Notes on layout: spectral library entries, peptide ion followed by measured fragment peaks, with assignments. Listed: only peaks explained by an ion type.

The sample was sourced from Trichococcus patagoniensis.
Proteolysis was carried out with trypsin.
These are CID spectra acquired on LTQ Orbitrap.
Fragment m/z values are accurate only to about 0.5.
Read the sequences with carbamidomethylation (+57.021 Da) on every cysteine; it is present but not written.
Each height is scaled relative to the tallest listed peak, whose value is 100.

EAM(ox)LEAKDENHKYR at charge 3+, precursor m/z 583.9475
423.9 [100] = y6++
702.1 [94] = y11++
645.1 [85] = y10++
517.4 [56] = b9++ or y12+++
574.2 [37] = b10++
466.3 [25] = y3
788.3 [21] = b13++
338.2 [17] = y2
481.5 [16] = y7++
603.5 [12] = y4
Probability: 99%

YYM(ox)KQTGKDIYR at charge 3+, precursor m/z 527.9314
628.3 [100] = y10++
299.1 [57] = a2
709.8 [38] = y11++
566.3 [33] = y4
500.2 [21] = b8-NH3++ or b8-H2O++
554.8 [17] = y9++
751.4 [14] = y6
Probability: 99%

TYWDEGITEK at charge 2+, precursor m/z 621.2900
977.3 [100] = y8
547.2 [13] = y5
791.1 [11] = y7
694.9 [8] = b5
377.0 [8] = y3
676.1 [6] = y6
Probability: 99%

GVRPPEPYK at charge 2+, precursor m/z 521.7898
636.2 [100] = b6
407.2 [41] = y3
896.4 [38] = b8
730.4 [13] = y6
313.4 [9] = b3
731.3 [7] = y6 isotope
637.4 [7] = b6 isotope
408.1 [5] = y3 isotope
310.0 [5] = y2
536.1 [4] = y4
897.5 [4] = b8 isotope
Probability: 99%

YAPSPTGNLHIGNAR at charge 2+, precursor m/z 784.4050
667.4 [100] = y6 or y13++
658.5 [18] = y13-H2O++
575.4 [16] = y11++
1149.5 [8] = y11
1151.5 [5] = b11
702.7 [3] = y14++
417.3 [3] = y4
1333.6 [3] = y13
1150.6 [2] = y11 isotope
Probability: 99%

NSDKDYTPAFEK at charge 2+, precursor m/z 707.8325
970.2 [100] = y8
591.2 [90] = y5
855.2 [75] = y7
650.8 [52] = y11++
824.2 [46] = b7
971.3 [40] = y8 isotope
692.2 [38] = y6
1268.3 [34] = b11
856.4 [31] = y7 isotope
1098.3 [31] = y9
607.2 [29] = y10++
698.5 [27] = precursor-H2O++
560.2 [26] = b5
1139.2 [24] = b10
543.1 [21] = b5-NH3
549.6 [20] = y9++
992.1 [19] = b9
445.1 [18] = b4
1269.2 [18] = b11 isotope
806.1 [16] = b7-H2O
723.1 [16] = b6
641.6 [14] = y11-H2O++
1250.2 [13] = b11-H2O
542.2 [11] = b5-H2O
561.3 [10] = b5 isotope
1099.3 [9] = y9 isotope
423.1 [8] = y3
Probability: 99%